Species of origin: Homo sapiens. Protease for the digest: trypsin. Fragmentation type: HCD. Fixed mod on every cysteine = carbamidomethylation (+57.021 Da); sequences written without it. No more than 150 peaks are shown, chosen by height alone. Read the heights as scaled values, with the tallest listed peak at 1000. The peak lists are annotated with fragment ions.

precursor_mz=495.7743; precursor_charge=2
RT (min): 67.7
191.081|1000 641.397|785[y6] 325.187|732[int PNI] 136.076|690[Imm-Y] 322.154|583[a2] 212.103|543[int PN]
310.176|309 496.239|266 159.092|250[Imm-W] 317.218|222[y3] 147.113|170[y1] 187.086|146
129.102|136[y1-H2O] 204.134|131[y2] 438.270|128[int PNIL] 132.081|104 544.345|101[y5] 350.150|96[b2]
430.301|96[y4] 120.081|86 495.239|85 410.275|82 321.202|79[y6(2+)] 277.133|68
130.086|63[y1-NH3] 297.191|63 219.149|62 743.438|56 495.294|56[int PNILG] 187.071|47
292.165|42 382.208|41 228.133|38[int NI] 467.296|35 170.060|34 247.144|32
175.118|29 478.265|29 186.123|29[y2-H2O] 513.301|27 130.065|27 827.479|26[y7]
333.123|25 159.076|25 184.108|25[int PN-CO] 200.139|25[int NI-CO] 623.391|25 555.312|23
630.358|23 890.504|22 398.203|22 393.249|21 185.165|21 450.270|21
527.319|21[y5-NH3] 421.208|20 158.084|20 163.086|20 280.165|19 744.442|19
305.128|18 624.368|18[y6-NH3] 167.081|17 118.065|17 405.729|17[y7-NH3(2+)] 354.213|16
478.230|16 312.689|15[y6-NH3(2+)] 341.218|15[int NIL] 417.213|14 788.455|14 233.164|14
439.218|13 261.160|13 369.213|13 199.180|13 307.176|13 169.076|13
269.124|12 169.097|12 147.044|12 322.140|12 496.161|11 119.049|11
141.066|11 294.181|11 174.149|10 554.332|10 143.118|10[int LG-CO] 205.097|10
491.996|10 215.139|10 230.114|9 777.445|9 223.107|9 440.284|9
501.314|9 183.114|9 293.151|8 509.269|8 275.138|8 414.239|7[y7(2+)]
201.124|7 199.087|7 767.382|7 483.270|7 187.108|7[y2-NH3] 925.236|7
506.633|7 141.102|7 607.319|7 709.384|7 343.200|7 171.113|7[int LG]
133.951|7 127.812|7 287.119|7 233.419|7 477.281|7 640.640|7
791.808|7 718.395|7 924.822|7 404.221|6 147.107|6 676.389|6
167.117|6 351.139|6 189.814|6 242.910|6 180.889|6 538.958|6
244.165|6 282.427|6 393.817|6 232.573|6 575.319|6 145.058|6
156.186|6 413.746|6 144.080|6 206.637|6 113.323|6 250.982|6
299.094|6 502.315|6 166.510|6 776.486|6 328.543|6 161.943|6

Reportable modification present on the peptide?
The answer is no.

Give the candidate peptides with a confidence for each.
YWPNILGK (99%)

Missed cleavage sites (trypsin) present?
There are none.

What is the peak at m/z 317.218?
That peak, m/z 317.218, is y3: the last 3 residues (LGK), charge 1+.

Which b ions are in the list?
b2.

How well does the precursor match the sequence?
That is an error of +0.6 ppm, since the calculated m/z is 495.7740.